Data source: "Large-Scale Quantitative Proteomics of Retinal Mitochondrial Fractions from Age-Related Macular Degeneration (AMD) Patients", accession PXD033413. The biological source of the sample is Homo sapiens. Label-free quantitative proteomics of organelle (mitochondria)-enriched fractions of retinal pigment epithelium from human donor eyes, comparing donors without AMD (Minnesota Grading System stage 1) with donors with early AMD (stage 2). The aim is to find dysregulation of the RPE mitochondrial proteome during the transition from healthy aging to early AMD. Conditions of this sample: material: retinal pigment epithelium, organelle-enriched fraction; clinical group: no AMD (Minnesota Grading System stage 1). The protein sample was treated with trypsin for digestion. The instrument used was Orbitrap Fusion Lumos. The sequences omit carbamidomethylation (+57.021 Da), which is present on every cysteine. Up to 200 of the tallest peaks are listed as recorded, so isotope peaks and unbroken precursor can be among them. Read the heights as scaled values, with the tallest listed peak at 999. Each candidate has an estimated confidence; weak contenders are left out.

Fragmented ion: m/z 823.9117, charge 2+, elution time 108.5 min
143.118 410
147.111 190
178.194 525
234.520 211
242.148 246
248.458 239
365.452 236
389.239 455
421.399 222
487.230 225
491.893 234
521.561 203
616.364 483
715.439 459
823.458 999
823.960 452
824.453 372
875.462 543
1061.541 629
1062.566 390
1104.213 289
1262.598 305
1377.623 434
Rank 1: GLVDSNWCVGAVLEK
Estimated confidence: near certain, 99%
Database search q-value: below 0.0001
From protein: Mitochondrial import receptor subunit TOM40B (TOMM40L, Q969M1)
Position in protein: 263-277
Organism: Homo sapiens
Fragment matches: 1061.54 [y_9], 875.46 [y_8], 616.36 [y_6], 715.44 [y_7], 389.24 [y_3], 1377.62 [y_12], 143.12 [a_2], 1262.60 [y_11], 147.11 [y_1]